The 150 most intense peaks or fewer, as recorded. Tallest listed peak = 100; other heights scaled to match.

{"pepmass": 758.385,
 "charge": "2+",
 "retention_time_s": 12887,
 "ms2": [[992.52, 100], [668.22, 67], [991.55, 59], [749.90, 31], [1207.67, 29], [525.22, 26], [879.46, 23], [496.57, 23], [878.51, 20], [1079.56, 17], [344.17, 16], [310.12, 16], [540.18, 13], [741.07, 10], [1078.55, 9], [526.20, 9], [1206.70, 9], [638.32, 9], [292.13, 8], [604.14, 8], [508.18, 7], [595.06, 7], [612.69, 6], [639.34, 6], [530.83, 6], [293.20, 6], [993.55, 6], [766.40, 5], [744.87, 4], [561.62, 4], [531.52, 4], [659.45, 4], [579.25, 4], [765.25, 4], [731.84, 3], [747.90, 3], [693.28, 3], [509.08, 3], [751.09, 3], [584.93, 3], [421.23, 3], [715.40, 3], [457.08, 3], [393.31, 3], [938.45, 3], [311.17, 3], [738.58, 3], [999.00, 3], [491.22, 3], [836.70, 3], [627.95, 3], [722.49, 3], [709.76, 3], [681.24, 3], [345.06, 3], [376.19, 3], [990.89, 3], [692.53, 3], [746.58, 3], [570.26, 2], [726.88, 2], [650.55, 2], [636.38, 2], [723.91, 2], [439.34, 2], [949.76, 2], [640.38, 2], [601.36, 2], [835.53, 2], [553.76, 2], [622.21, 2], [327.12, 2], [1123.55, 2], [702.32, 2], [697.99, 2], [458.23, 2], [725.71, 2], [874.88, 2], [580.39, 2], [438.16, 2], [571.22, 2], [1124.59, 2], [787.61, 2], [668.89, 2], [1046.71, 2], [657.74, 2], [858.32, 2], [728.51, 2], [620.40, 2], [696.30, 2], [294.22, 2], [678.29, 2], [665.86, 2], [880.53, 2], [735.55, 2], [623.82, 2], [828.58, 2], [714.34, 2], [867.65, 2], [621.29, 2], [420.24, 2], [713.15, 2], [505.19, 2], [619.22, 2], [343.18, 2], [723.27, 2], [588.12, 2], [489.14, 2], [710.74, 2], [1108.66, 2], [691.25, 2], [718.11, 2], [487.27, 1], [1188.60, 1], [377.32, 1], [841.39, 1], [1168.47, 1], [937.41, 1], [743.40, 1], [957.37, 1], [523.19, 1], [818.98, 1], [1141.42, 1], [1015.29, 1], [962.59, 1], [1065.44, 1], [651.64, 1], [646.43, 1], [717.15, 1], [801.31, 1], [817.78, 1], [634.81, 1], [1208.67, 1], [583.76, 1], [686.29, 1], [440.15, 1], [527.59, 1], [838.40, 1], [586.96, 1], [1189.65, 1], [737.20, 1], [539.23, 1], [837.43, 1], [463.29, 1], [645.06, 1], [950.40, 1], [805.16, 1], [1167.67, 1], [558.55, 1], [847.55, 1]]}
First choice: [+229.1629]-YWGEIISQQY [firm]
Mods: a TMT 6/10/11-plex tag on the N-terminus | Molecular formula: C69[13C]4H103N14[15N]O20 | Bonds covered: 7 of 9 | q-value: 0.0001 | Protein match: Insulin-degrading enzyme (Ide, P35559) | Location: 907-916 | Species: Rattus norvegicus | Neutral mass: 1514.755 Da | Cleavage: one end was not made by the enzyme | Stretches of unproven order: E4-I5, Q9-Y10
Ion assignments: y2-H2O (292.13), y2 (310.12), b1 (393.31), y3-NH3 (421.23), y3 (438.16), y4-NH3 (508.18), y4 (525.22), y4 M+1 (526.20), b2 (579.25), b3 (636.38), y5 (638.32), b5 (878.51), b6 (991.55), b7 (1078.55), y9 (1123.55), b8 (1206.70)

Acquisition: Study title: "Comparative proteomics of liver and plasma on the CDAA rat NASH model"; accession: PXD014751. Organism of origin: Rattus norvegicus. Recorded for this sample: strain: Han Wistar (RjHan:WI); time: 12 weeks on diet; diet: CDAA and CSAA animals mixed in one TMT plex. The proteins were cleaved with trypsin. Which instrument and fragmentation? Orbitrap Fusion Lumos and CID. Fragments were measured at unit resolution, so match them within 0.5 m/z.